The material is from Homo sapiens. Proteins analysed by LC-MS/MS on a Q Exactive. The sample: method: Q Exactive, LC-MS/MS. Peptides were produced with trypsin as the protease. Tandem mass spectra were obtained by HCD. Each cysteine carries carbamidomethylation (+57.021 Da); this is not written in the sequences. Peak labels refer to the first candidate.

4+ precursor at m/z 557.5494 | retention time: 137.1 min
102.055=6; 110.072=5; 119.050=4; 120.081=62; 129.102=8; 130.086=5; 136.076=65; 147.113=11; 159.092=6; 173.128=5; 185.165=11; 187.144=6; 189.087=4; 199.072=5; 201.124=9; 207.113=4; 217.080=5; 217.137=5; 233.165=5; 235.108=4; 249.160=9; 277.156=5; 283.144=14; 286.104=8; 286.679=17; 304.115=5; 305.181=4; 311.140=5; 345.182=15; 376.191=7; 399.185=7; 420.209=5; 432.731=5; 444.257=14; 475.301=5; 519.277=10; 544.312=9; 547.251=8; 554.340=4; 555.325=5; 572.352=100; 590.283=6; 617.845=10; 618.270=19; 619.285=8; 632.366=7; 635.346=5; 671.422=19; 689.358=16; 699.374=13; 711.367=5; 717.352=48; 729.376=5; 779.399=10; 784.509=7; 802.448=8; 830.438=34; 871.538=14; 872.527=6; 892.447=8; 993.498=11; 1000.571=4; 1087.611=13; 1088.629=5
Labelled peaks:
  147.11 y1
  475.30 y4
  572.35 y5
  286.68 y5++
  671.42 y6
  784.51 y7
  871.54 y8
  1000.57 y9
  1087.61 y10
  544.31 y10++
  617.85 y11++
  699.37 y12++
  189.09 b2
  547.25 b5
  717.35 b7
  830.44 b8
  993.50 b9
  129.10 y1-H2O
  130.09 y1-NH3
  554.34 y5-H2O
  555.33 y5-NH3
  689.36 a7
  173.13 SL-CO internal
  199.07 SE-H2O internal
  201.12 SL internal
  207.11 FS-CO internal
  217.08 SE internal
  235.11 FS internal
  249.16 LY-CO internal
  277.16 LY internal
  283.14 YF-CO internal
  286.10 SES-H2O internal
  304.12 SES internal
  311.14 YF internal
  102.06 imm E
  120.08 imm F
  136.08 imm Y
Hits: {"STSRDAVLYFSESLVPTARK": "99%"}
Modifications: none; Formula: C98H159N27O32; Precursor error: +1.8 ppm; Cleavages seen: 13 of 19; Measured neutral mass: 2226.168 Da